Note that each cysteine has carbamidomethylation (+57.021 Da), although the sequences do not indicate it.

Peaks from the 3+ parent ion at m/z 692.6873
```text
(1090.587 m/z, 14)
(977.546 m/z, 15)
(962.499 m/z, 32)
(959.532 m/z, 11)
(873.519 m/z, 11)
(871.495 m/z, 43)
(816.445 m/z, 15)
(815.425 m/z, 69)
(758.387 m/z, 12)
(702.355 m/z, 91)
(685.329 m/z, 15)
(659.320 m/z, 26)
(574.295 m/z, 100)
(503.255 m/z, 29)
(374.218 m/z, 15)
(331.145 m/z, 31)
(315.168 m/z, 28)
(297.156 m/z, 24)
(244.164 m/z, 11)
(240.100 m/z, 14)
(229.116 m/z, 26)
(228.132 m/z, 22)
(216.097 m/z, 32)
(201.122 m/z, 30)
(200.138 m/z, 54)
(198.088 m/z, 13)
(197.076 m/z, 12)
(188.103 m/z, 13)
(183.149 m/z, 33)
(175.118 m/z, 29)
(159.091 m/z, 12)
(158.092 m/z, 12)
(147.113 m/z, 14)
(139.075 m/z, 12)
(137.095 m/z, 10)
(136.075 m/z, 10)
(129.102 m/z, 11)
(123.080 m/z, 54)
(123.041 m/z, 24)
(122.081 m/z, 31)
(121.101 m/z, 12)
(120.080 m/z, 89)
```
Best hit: NTVLCAVVEQFLQAEQAR
Estimated probability: 99%
Elemental formula: C89H146N26O29S; Calculated monoisotopic mass: 2075.0470 Da; Precursor mass error: -3.3 ppm; Share of listed intensity explained: 60%; Cleavages seen: 11 of 17; Protein: E3 ubiquitin/ISG15 ligase TRIM25 (Trim25, Q6P7B3); Protein positions: 66-83; Organism: Rattus norvegicus; Measured neutral mass: 2075.040 Da
Peak identities:
* 120.080 = immonium F
* 158.092 = y1-NH3
* 175.118 = y1
* 188.103 = a2
* 198.088 = b2-H2O
* 201.122 = internal TV
* 216.097 = b2
* 297.156 = b3-H2O
* 315.168 = b3
* 331.145 = internal CAV
* 374.218 = y3
* 503.255 = y4
* 574.295 = y5
* 659.320 = b6
* 685.329 = y6-NH3
* 702.355 = y6
* 758.387 = b7
* 815.425 = y7
* 962.499 = y8

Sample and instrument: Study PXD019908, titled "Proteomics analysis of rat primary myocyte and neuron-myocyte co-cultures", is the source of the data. Organism: Rattus norvegicus. Proteolysis was carried out with trypsin. The instrument was Q Exactive.